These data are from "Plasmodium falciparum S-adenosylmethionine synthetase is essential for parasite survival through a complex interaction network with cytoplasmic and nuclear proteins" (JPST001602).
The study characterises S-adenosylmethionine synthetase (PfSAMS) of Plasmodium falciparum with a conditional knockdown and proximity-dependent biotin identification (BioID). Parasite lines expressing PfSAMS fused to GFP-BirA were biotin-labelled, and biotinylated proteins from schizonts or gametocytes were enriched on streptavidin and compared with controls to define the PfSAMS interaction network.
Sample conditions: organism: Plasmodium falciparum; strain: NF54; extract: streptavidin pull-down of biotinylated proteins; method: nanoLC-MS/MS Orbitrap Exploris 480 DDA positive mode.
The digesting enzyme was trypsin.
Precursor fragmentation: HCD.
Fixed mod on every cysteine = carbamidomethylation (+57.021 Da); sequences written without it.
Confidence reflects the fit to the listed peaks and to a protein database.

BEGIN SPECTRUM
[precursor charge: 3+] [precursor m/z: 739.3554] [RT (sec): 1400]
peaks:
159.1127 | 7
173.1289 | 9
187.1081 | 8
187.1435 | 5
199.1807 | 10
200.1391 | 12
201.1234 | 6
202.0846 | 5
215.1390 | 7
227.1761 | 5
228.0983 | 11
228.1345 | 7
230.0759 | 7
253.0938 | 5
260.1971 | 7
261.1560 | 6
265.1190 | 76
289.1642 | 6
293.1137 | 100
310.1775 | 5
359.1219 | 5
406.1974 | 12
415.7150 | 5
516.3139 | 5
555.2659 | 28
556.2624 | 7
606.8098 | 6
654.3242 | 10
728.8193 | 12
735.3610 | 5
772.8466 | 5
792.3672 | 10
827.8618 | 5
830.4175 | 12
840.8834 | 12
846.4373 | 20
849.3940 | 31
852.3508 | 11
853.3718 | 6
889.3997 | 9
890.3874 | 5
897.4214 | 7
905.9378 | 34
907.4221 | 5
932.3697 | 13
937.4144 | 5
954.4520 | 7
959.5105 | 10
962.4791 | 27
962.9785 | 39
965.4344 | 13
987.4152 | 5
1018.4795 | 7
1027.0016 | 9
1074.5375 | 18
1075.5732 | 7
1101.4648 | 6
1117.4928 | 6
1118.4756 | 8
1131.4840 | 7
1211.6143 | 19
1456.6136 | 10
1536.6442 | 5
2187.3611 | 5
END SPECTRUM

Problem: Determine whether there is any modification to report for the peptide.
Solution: No, nothing to report.

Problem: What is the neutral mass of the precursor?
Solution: 2215.044 Da; that is (m/z − 1.00728) times 3.

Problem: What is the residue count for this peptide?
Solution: Its length is 18 residues.

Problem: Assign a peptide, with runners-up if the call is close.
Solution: YEIINDEQHDISNEQQIK (99%)

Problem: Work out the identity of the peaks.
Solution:
260.20: y2
516.31: y4
846.44: y7
959.51: y8
1074.54: y9
1211.61: y10
792.37: y13(2+)
849.39: y14(2+)
905.94: y15(2+)
962.48: y16(2+)
1027.00: y17(2+)
293.11: b2
406.20: b3
840.88: y14-17(2+)
897.42: y15-17(2+)
1018.48: y17-17(2+)
265.12: a2
173.13: IS-28 internal
199.18: II-28 internal
200.14: IN-28 internal
201.12: IS internal
202.08: SN internal
227.18: II internal
228.13: IN internal
230.08: ND internal
253.09: HD internal
359.12: NDE internal
962.98: y16(2+) isotope

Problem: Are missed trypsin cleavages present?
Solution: Zero missed sites.

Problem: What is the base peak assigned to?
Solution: What appears at m/z 293.1137 is b2, namely the first 2 residues (YE), charge 1+.